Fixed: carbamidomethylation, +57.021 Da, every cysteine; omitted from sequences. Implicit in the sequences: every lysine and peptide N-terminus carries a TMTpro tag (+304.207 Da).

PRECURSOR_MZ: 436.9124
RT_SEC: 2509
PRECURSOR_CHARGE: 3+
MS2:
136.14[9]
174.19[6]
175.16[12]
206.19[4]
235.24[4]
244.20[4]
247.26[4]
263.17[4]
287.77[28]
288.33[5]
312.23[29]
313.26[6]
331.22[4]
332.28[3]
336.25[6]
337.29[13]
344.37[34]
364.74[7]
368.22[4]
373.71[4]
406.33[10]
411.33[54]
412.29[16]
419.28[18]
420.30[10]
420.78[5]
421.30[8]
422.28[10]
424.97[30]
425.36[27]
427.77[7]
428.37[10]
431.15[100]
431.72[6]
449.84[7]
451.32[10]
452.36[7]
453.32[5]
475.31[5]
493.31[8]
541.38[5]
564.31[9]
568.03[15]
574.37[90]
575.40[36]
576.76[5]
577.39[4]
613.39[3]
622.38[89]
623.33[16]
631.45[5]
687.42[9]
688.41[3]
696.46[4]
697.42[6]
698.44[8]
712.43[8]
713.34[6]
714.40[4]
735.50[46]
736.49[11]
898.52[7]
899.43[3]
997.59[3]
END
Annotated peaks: y1 +R (175.16), y2 +H (312.23), y3 +V (411.33), y3++ (206.19), y4 +Y (574.37), y4++ (287.77), y5 +I (687.42), y5++ (344.37), b1 +T (406.33), b2 +S (493.31), b3 +E (622.38), b4 +I (735.50), b4++ (368.22), b5 +Y (898.52), b5++ (449.84), b6 +V (997.59), b7++ +H (568.03), b2-H2O (475.31), prec-H2O+++ (431.15), imm Y (136.14), y3 M+1 (412.29), y4 M+1 (575.40), b3 M+1 (623.33), y5 M+1 (688.41), b4 M+1 (736.49), b5 M+1 (899.43)
First choice: TSEIYVHR 99%
Mods: only the fixed ones; Formula: C52[13C]7H94N14[15N]2O17; Monoisotopic mass: 1307.7158 Da; Precursor mass error: -0.4 ppm; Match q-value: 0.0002; From protein: ATP-dependent RNA helicase DDX24 (DDX24, Q9GZR7); Species: Homo sapiens; Neutral mass: 1307.715 Da; Order not shown by the fragments: none

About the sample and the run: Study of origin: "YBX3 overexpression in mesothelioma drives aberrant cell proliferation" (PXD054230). Taxon: Homo sapiens. Sample details: material: cultured cells; extract: OOPS interface (RNA-bound proteins); mixed conditions: mesothelioma patient-derived cell lines 7T, 8T, 13T and healthy primary control cells. Protein cleavage by trypsin. The measurements used Orbitrap Fusion Lumos as the mass spectrometer and CID for fragmentation. Fragment masses are of low resolution, good to about 0.5 m/z.